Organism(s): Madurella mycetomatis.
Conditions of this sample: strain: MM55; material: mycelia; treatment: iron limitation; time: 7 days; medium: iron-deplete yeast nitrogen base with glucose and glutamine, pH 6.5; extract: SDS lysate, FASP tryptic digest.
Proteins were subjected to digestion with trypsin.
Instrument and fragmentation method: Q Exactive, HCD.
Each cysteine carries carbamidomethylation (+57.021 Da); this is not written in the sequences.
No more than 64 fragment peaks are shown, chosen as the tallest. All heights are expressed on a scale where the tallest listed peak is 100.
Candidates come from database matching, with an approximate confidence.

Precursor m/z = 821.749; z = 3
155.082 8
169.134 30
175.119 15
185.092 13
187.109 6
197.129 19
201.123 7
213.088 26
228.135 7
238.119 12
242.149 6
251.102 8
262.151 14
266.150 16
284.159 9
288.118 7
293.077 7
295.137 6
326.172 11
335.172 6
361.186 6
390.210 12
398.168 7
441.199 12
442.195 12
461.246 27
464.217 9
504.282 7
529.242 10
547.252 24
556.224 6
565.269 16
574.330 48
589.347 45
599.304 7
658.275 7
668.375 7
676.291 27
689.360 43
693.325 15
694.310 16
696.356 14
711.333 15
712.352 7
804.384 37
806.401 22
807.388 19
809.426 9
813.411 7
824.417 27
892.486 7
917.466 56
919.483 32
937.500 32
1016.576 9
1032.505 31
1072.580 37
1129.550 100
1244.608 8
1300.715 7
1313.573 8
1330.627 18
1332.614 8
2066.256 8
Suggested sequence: QPGPTTEILPVSNPDLDDLAQSR, probability 0.99
Modified residues: none
Elemental formula: C105H171N29O39
Protein: Fluconazole resistance protein 3 (MMYC01_200799, A0A175WGB4)
Protein's organism: Madurella mycetomatis
Measured neutral mass: 2462.225 Da
Peak identities: 1129.550 y10, 917.466 y8, 574.330 y5, 689.360 y6, 804.384 y7, 919.483 b9-18, 937.500 b9, 1032.505 y9, 169.134 int. PV-28, 461.246 y4, 824.417 b8, 213.088 int. PD, 806.401 b8-18, 197.129 int. PV, 807.388 b8-17, 1330.627 y12, 266.150 int. PVS-18, 694.310 b7-17, 693.325 b7-18, 711.333 b7, 175.119 y1, 262.151 y2, 185.092 int. PD-28, 390.210 y3, 441.199 int. PDLD, 326.172 int. PDL, 464.217 b5-17, 284.159 int. PVS, 155.082 int. PG, 187.109 int. VS, 556.224 int. PDLDD